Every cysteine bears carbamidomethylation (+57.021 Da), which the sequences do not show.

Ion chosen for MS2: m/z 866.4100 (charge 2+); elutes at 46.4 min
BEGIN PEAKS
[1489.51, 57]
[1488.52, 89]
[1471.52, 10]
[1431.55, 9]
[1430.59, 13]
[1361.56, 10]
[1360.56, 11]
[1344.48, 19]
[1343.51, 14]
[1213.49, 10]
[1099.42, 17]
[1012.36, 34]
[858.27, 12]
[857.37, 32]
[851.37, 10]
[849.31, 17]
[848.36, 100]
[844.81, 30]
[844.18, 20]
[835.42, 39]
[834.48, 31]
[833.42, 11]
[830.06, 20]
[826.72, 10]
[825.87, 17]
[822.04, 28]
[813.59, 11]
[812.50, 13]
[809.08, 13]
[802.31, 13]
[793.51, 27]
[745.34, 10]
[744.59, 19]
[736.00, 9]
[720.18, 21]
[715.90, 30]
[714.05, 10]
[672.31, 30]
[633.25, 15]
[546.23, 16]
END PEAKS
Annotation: 633.25 = y(5) | 720.18 = y(6) +S | 833.42 = y(7) +L | 802.31 = y(14)^2+ | 812.50 = b(8) | 1012.36 = b(10) +SL | 1099.42 = b(11) +S | 1213.49 = b(12) +N | 1360.56 = b(13) +M[Oxidation] | 1488.52 = b(14) +Q | 1343.51 = b(13)-NH3 | 1471.52 = b(14)-NH3 | 793.51 = b(15)^2+ or y(14)-H2O^2+ | 857.37 = precursor-H2O^2+ | 1361.56 = b(13) M+1 | 1489.51 = b(14) M+1
Candidate: AGLGYVHNSLSNM[Oxidation]QPQ, 99%
Modified residues: oxidation on M13 | Molecular formula: C73H114N22O25S | Calculated mass: 1730.8046 Da | Mass error: +0.5 ppm | Intensity explained: 42% | Taxon: Escherichia coli | Neutral mass: 1730.805 Da | Cleavage: one end was not made by the enzyme | Order not shown by the fragments: A1-G2, L3-N8, P15-Q16

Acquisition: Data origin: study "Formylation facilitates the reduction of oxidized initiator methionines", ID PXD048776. Organism: Escherichia coli. Sample conditions: method: C18 nanoLC, Orbitrap Fusion Lumos, positive mode, DDA CID. Digestion protease: trypsin. Tandem mass spectra were obtained by CID. The fragment scans are low resolution (about ±0.5 m/z).